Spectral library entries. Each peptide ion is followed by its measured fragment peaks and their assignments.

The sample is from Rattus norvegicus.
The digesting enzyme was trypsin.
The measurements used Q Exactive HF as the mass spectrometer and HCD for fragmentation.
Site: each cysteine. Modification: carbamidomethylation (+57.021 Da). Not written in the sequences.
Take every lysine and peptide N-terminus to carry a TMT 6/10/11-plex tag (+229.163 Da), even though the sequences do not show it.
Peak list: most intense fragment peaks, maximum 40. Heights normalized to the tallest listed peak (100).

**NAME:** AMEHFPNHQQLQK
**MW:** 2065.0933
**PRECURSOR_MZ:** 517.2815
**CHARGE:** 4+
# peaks
(110.072,100%) Imm-H,
(376.276,34%) y1,
(592.319,28%),
(561.290,25%) b3,
(349.679,23%) b4^2,
(296.674,22%),
(723.372,20%),
(120.081,19%) Imm-F,
(230.171,19%) cleaved tag,
(734.326,17%),
(729.343,17%),
(175.119,17%),
(365.177,16%),
(504.336,16%) y2,
(822.439,14%),
(455.283,14%),
(847.411,14%),
(104.053,13%) Imm-M,
(432.257,13%),
(353.217,11%),
(698.348,11%) b4,
(248.181,11%),
(614.300,11%),
(101.071,11%) Imm-Q,
(619.298,10%),
(728.420,10%),
(136.076,9%),
(102.056,9%) Imm-E,
(460.737,8%),
(486.298,8%),
(617.423,8%) y3,
(611.351,8%) y8^2,
(473.332,8%),
(661.330,8%),
(727.384,7%),
(487.309,6%) y2-NH3,
(477.231,6%),
(156.077,6%),
(485.797,6%),
(600.359,6%)
Probability correct: 99%